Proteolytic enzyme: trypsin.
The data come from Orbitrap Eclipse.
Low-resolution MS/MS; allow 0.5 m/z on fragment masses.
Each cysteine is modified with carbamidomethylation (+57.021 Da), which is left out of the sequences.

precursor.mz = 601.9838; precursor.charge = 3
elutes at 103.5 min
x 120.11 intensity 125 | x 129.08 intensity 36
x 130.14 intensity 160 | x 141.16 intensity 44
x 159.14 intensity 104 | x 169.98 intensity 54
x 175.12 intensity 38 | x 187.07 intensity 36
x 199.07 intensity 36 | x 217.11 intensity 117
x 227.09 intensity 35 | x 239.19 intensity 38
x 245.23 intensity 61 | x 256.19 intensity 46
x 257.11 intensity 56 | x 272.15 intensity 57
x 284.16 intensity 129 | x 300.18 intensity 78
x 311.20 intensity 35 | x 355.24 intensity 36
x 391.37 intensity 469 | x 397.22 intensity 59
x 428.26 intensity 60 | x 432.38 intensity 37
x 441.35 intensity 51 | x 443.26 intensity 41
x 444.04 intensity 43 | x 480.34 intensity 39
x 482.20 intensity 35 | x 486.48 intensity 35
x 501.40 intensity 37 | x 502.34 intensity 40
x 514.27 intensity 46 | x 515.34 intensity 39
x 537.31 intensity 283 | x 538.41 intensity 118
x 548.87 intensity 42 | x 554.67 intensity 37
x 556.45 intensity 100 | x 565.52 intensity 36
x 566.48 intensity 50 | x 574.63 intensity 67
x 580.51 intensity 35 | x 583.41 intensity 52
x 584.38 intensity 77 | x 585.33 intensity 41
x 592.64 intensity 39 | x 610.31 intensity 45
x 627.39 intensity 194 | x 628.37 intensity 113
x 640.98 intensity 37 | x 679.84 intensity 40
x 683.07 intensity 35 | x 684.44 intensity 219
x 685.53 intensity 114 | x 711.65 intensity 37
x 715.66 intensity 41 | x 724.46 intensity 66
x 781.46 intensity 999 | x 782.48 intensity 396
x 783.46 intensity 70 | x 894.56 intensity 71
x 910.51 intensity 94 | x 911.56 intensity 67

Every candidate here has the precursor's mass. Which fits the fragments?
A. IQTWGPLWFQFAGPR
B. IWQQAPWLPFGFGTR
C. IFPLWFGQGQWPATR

IWQQAPWLPFGFGTR, listed as B. Tally of matched b and y ions: 5 for A, 13 for B and 3 for C.

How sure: 99%
Peak assignments: 175.12 = y1+; 480.34 = y4+; 537.31 = y5+; 684.44 = y6+; 781.46 = y7+; 391.37 = y7++; 894.56 = y8+; 300.18 = b2+; 428.26 = b3+; 556.45 = b4+; 627.39 = b5+; 724.46 = b6+; 910.51 = b7+; 610.31 = b5-NH3+; 120.11 = imm(F); 159.14 = imm(W); 538.41 = y5+ M+1; 685.53 = y6+ M+1; 782.48 = y7+ M+1; 911.56 = b7+ M+1